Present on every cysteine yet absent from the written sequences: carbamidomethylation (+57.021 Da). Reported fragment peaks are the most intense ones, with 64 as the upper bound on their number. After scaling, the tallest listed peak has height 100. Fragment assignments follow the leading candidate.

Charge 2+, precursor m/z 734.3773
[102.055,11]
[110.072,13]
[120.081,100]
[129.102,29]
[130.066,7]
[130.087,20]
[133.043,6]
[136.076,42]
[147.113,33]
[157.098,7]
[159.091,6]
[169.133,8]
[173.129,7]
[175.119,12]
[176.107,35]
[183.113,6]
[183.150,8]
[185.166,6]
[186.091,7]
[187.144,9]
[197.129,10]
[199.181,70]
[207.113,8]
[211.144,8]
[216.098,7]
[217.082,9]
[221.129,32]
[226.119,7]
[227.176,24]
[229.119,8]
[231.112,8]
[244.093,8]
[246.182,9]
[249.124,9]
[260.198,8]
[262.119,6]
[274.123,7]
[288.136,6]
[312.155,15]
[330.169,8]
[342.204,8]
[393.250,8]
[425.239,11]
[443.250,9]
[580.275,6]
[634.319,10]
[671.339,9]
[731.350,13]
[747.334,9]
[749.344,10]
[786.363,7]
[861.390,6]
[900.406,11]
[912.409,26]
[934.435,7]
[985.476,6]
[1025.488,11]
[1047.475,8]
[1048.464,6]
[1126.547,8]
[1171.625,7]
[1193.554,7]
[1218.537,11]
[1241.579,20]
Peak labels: imm E (102.055); y1-H2O (129.102); y1-NH3 (130.087); imm Y (136.076); y1 (147.113); a2 (199.181); b2 (227.176); y2 (260.198); internal-IDT-H2O (312.155); internal-IDT (330.169); b3 (342.204); b4-H2O (425.239); b4 (443.250); y5 (634.319); y6-H2O (731.350); y6 (749.344); y7 (912.409); y8 (1025.488); y9 (1126.547); y10 (1241.579)
Suggested sequence: LIDTIYDNEMLK
Match probability: 99%
Molecular formula: C65H106N14O22S | Monoisotopic mass: 1466.7327 Da | Cleavages seen: 8 of 11 | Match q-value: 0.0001 | Observed mass: 1466.740 Da

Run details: The digesting enzyme was trypsin. Dissociation method: HCD.